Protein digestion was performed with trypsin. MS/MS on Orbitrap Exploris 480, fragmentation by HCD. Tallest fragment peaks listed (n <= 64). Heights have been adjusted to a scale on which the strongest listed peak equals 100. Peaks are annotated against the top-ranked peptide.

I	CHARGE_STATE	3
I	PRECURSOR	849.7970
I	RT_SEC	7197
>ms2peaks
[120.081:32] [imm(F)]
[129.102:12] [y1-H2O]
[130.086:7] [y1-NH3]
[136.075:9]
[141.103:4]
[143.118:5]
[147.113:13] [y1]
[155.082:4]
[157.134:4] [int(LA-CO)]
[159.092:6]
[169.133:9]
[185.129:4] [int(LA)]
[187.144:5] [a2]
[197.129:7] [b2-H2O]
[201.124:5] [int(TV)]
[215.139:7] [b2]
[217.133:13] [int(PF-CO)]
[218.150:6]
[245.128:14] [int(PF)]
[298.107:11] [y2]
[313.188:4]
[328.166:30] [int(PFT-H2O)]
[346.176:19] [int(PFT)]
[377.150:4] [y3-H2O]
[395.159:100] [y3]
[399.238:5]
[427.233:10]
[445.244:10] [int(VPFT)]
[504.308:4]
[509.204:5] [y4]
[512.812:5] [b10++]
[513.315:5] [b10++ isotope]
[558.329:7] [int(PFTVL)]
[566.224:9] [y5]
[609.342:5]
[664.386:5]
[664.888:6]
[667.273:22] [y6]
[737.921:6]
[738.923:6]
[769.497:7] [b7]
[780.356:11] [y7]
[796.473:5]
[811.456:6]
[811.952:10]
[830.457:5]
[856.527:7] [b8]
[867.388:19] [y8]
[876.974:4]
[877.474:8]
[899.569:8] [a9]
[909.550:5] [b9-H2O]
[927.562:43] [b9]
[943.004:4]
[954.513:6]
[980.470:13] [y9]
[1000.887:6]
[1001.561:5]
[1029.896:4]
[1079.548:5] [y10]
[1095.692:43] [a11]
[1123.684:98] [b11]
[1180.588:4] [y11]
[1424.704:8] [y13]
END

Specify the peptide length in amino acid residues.
Residues: 24.

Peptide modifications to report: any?
Yes, list trioxidation on C23.

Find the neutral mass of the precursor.
2546.369 Da. Working: subtract the proton mass 1.00728 from the m/z, then multiply by 3.

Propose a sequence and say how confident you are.
LTLTRLASAPVPFTVLSLTGNPC[Trioxidation]K 0.90

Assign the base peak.
m/z 395.159 corresponds to y3, i.e. the last 3 residues (PCK), charge 1+.

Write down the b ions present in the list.
b2, b7, b8, b9, b10 and b11.